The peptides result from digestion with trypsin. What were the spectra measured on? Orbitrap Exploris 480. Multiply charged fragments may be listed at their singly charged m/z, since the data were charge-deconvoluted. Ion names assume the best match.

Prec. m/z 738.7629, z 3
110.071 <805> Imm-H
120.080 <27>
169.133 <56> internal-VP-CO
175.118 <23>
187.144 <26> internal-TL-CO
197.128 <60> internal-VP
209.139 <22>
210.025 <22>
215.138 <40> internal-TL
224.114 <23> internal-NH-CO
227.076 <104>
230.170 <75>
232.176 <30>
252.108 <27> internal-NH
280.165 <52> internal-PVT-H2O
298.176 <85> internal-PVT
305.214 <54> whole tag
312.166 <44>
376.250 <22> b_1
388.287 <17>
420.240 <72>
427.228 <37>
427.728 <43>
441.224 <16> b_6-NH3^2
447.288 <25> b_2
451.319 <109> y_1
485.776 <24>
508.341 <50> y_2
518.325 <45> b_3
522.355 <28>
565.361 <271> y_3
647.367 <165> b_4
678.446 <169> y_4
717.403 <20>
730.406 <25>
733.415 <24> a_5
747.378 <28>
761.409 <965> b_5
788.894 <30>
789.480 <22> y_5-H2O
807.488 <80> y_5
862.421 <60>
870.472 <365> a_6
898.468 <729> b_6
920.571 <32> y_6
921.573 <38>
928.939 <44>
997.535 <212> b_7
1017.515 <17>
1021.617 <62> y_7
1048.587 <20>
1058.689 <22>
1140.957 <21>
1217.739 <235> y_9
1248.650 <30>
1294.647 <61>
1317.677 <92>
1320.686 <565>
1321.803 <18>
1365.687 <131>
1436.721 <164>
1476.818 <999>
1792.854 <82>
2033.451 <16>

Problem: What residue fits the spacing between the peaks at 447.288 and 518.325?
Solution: The distance between the peaks is 71.037, which fits the residue mass of alanine (A), 71.037.

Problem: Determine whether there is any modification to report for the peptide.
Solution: Affirmative: a TMTpro tag on the N-terminus and a TMTpro tag on K16.

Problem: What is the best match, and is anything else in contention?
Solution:
* [+304.2071]-AAAENHVPVTLELGGK[+304.2071], 0.99

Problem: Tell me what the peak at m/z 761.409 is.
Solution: m/z: 761.409 | Ion: b_5 | Description: the first 5 residues (AAAEN), charge 1+

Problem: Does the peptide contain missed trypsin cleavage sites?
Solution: The peptide contains none.

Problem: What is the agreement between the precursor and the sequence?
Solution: Calc. m/z 738.7628, error +0.2 ppm.

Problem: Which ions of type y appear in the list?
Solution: y1, y2, y3, y4, y5, y6, y7 and y9.